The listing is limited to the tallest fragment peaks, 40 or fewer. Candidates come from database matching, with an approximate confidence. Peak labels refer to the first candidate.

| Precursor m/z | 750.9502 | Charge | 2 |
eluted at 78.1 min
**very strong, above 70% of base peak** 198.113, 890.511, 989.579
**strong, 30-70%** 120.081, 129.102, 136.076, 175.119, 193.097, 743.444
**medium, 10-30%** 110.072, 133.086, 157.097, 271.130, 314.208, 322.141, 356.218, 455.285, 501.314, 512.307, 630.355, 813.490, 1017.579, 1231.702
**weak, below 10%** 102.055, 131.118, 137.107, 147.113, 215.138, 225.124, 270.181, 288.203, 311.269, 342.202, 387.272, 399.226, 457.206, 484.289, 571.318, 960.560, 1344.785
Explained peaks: 175.119: y1 +R | 288.203: y2 +I | 387.272: y3 +V | 501.314: y4 +N | 630.355: y5 +E | 743.444: y6 +L | 890.511: y7 +F | 989.579: y8 +V | 1231.702: y9 +K(glut) | 1344.785: y10 +L | 157.097: b2 +GV | 270.181: b3 +L | 512.307: b4 +K(glut) | 484.289: y4-NH3 | 129.102: a2 | 314.208: int(K(glut)V-CO) | 342.202: int(K(glut)V) | 356.218: int(LK(glut)) | 455.285: int(VLK(glut)) | 102.055: imm(E) | 120.081: imm(F)
Call: GVLK(glut)VFLENVIR
How sure: fairly confident
Error: +9.8 ppm; Taxon: Homo sapiens; Measured neutral mass: 1499.886 Da

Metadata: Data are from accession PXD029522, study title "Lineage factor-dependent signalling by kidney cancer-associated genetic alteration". Sampled organism(s): Homo sapiens. Immunoprecipitation with anti-PAX8, anti-HIF2A or rabbit IgG; on-bead trypsin digestion, C18 cleanup, Dionex Ultimate 3000 UHPLC coupled to Q Exactive. Conditions of this sample: material: cells; health: clear cell renal cell carcinoma; treatment: anti-HIF2A pull-down. The peptides result from digestion with trypsin. Measured on Q Exactive (HCD).